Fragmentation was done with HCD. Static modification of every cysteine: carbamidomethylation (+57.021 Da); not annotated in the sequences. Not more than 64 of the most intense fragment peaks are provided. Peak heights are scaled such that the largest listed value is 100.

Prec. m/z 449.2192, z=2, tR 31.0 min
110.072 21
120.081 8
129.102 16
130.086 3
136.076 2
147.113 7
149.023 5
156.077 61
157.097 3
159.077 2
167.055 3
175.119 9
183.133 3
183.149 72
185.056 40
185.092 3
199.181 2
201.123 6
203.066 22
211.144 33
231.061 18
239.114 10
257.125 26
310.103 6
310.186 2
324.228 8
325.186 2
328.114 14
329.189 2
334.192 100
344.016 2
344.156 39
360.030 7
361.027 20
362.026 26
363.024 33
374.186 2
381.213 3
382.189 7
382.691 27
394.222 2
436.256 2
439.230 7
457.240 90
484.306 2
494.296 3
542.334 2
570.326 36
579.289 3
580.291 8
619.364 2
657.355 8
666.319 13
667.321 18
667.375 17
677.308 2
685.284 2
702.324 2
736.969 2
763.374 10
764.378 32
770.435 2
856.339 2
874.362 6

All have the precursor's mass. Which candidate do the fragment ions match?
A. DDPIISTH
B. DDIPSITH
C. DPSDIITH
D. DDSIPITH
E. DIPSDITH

Best fit: A
b and y ions with a match: 9 for A, 6 for B, 2 for C, 5 for D and 2 for E.

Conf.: high
Explained peaks: {"110.072": "imm. H", "156.077": "y1", "183.149": "int(PI-CO)", "201.123": "int(IS)", "203.066": "a2", "211.144": "int(PI)", "231.061": "b2", "239.114": "y2-H2O", "257.125": "y2", "310.103": "b3-H2O", "324.228": "int(PII)", "325.186": "y6-H2O^2+", "328.114": "b3", "334.192": "y6^2+", "344.156": "y3", "439.230": "y4-H2O", "457.240": "y4", "570.326": "y5", "667.375": "y6"}